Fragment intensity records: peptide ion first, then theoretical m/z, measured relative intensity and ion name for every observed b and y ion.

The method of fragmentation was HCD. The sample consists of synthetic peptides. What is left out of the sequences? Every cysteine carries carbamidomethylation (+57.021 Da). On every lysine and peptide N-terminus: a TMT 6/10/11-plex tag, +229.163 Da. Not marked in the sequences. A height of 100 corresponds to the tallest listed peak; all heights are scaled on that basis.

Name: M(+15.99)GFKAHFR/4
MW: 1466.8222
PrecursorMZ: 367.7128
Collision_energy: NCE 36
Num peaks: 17
175.119 94 y1
230.127 48 y3(2+)
265.645 13 y4(2+)
296.519 4 y5(3+)
322.187 100 y2
345.541 3 y6(3+)
364.549 8 y7(3+)
377.206 16 b1
382.888 5 b6(3+)
434.227 39 b2
444.274 35 y5(2+)
459.246 49 y3
469.780 9 b4(2+)
505.299 4 b5(2+)
517.808 5 y6(2+)
530.283 43 y4
546.319 12 y7(2+)

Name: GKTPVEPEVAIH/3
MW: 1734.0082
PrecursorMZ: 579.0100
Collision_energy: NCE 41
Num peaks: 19
156.077 100 y1
269.161 9 y2
287.192 1 b1
322.728 2 b2(2+)
340.198 2 y3
373.252 11 b3(2+)
439.266 1 y4
471.313 27 b5(2+)
535.834 76 b6(2+)
584.361 15 b7(2+)
644.450 3 b2
648.882 100 b8(2+)
665.362 1 y6
698.416 21 b9(2+)
733.935 7 b10(2+)
745.497 4 b3
941.618 3 b5
1070.661 8 b6
1296.756 2 b8

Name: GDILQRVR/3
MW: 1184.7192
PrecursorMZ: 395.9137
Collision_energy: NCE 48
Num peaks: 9
175.119 27 y1
274.187 9 y2
287.192 9 b1
336.219 3 y5(2+)
392.761 3 y6(2+)
402.219 100 b2
515.303 9 b3
628.387 2 b4
671.431 1 y5

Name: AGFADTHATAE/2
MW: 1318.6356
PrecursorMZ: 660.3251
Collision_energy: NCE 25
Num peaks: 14
148.060 3 y1
219.098 4 y2
320.145 3 y3
391.182 5 y4
465.238 58 b7(2+)
500.756 95 b8(2+)
528.241 7 y5
551.280 100 b9(2+)
586.799 71 b10(2+)
629.289 33 y6
691.361 44 b5
792.409 14 b6
929.468 7 b7
1000.505 5 b8

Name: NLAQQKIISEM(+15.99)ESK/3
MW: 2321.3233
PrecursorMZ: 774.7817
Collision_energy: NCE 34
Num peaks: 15
344.213 38 b1
376.276 25 y1
457.297 25 b2
463.308 38 y2
528.334 25 b3
571.358 75 b6(2+)
592.350 12 y3
627.900 100 b7(2+)
656.393 12 b4
684.442 100 b8(2+)
727.958 25 b9(2+)
784.451 12 b5
792.480 38 b10(2+)
865.997 12 b11(2+)
955.460 12 y6

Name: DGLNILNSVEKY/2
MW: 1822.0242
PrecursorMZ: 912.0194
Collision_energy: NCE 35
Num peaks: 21
345.197 52 b1
402.219 29 b2
515.303 43 b3
539.339 52 y2
629.346 100 b4
668.382 42 y3
742.430 65 b5
767.450 17 y4
821.482 51 b11(2+)
854.482 32 y5
855.514 48 b6
968.525 47 y6
969.557 40 b7
1056.589 18 b8
1081.609 43 y7
1155.657 10 b9
1194.693 14 y8
1284.700 17 b10
1308.736 15 y9
1421.820 3 y10
1478.842 15 y11

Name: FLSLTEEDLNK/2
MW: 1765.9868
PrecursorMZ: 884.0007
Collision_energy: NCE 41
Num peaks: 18
376.276 36 y1
377.239 100 b1
490.323 74 b2
577.355 55 b3
603.403 34 y3
690.439 17 b4
718.430 10 y4
791.486 11 b5
847.472 6 y5
920.529 8 b6
976.515 5 y6
1049.572 5 b7
1077.562 6 y7
1164.599 16 b8
1190.647 2 y8
1277.683 5 b9
1390.763 2 y10
1391.726 2 b10

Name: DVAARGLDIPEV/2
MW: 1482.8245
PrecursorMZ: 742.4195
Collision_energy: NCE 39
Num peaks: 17
247.129 2 y2
344.182 11 y3
345.197 12 b1
400.235 2 b6(2+)
444.266 4 b2
456.777 2 b7(2+)
514.290 100 b8(2+)
515.303 7 b3
570.832 6 b9(2+)
586.340 6 b4
619.359 3 b10(2+)
683.880 6 b11(2+)
799.462 1 b6
1027.573 14 b8
1040.573 2 y10
1139.642 4 y11
1140.657 3 b9

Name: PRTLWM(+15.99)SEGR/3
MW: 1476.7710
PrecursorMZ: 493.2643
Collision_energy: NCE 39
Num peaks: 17
175.119 43 y1
232.140 100 y2
242.166 27 b2(2+)
292.690 15 b3(2+)
327.223 2 b1
349.232 14 b4(2+)
361.183 20 y3
442.271 24 b5(2+)
448.215 54 y4
515.789 8 b6(2+)
559.305 4 b7(2+)
584.372 3 b3
595.250 10 y5
623.826 8 b8(2+)
697.456 9 b4
781.330 4 y6
883.535 3 b5

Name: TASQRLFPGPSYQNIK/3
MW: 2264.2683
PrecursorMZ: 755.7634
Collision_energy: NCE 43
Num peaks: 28
331.218 30 b1
366.234 3 y4(2+)
376.276 100 y1
387.227 36 b5(2+)
402.255 35 b2
443.769 6 b6(2+)
489.287 28 b3
489.360 27 y2
517.303 7 b7(2+)
539.808 2 y7(2+)
565.830 2 b8(2+)
594.340 9 b9(2+)
603.403 31 y3
616.845 4 y9(2+)
617.346 22 b4
642.867 3 b10(2+)
686.383 15 b11(2+)
731.461 23 y4
767.914 6 b12(2+)
773.447 9 b5
831.944 10 b13(2+)
888.965 8 b14(2+)
894.525 9 y5
981.557 5 y6
1033.599 9 b7
1078.609 5 y7
1135.631 5 y8
1232.684 8 y9

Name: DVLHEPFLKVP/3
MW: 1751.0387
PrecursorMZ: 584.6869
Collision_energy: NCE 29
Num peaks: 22
116.071 3 y1
215.139 3 y2
345.197 3 b1
347.708 57 b4(2+)
412.229 100 b5(2+)
444.266 3 b2
460.756 17 b6(2+)
465.305 26 y6(2+)
529.826 1 y7(2+)
534.290 19 b7(2+)
557.350 27 b3
572.397 16 y3
590.832 8 b8(2+)
598.355 2 y8(2+)
685.481 11 y4
694.409 18 b4
769.461 2 b9(2+)
818.995 1 b10(2+)
823.451 46 b5
832.549 6 y5
929.602 38 y6
1058.645 3 y7